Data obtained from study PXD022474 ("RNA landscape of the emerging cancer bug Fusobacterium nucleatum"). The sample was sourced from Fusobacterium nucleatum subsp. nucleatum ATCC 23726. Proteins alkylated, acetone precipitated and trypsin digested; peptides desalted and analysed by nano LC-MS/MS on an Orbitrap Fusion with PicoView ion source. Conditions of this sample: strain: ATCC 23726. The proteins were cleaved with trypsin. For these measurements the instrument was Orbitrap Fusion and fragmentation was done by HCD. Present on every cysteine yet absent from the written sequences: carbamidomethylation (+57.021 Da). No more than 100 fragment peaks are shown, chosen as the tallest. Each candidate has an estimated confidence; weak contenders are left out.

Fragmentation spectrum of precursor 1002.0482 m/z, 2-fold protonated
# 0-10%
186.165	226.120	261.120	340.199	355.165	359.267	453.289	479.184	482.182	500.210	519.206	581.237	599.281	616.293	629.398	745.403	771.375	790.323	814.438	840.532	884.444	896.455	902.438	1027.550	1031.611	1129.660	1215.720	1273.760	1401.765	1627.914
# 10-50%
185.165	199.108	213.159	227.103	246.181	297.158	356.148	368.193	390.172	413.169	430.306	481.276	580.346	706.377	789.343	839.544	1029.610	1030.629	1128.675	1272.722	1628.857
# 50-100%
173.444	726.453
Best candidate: LVYPEEGSVW[Trp->Kynurenin]LPGAAAIVK
Certainty: fairly high
Other candidates: n/a
Modified residues: oxidation to kynurenine on W10 | Molecular formula: C94H147N21O27 | Theoretical neutral mass: 2002.0775 Da | Error: +2.2 ppm | Explained intensity: 53% | Cleavages seen: 13 of 18 | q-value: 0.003 | From protein: ABC transporter, solute-binding protein (HMPREF0397_0709, D5RBX4) | Species: Fusobacterium nucleatum | Observed mass: 2002.082 Da | Residues the ladder does not order: L1-V2, P4-E5, G13-A15, V18-K19
Fragment matches: y(2) (246.181) | y(3) (359.267) | y(4) (430.306) | y(7) (629.398) | y(8) (726.453) | y(9) (839.544) | y(10) (1029.610) | y(11) (1128.675) | y(12) (1215.720) | y(13) (1272.722) | y(14) (1401.765) | y(16)++ (814.438) | b(2) (213.159) | a(2) (185.165) | int(PGA) (226.120) | int(PGAA) (297.158) | int(PEE) (356.148) | int(PGAAA) (368.193) | int(PEEG) (413.169) | int(PGAAAI) (481.276) | int(YPEE) (519.206)